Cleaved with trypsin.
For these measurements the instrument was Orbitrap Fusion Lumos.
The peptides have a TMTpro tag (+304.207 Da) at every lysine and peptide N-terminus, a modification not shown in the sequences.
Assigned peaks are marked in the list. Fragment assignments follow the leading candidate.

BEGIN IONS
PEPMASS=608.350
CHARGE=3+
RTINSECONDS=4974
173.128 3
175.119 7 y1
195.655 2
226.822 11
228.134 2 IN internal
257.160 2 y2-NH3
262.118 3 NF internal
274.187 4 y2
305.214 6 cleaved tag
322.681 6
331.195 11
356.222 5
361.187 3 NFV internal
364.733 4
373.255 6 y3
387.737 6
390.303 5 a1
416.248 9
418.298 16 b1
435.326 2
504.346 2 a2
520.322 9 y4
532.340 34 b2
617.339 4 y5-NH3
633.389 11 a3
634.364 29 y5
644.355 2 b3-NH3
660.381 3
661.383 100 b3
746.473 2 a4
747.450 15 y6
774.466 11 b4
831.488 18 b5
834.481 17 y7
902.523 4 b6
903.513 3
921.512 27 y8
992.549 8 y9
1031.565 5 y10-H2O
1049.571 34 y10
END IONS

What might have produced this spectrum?
LNELGASSINFVVR (prob. 0.99)

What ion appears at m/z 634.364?
The peak at m/z 634.364 belongs to y5, i.e. the last 5 residues (NFVVR), charge 1+.

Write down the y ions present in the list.
y1, y2, y3, y4, y5, y6, y7, y8, y9 and y10.

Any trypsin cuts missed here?
There are none.

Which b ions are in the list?
b1, b2, b3, b4, b5 and b6.